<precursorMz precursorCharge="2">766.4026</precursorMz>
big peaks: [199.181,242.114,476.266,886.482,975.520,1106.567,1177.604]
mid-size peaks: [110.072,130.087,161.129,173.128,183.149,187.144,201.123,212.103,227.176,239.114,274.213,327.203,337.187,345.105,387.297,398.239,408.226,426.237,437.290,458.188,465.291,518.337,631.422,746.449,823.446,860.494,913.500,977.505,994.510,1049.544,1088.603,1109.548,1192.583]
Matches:
1. SGPLAGYPVVDMGIR (confidence 0.90)
Share of listed intensity explained: 37%; Neutral mass: 1530.791 Da; Residues the ladder does not order: S1-P3, P8-D11, M12-R15
Fragment annotation:
b3: 242.114
b4-H2O: 337.187
a5: 398.239
b5-H2O: 408.226
b5: 426.237
y4: 476.266
y8: 886.482
y9: 1049.544
y10: 1106.567
y11: 1177.604

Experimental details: The proteins underwent trypsin digestion. The instrument was Q Exactive, and the fragmentation method was HCD.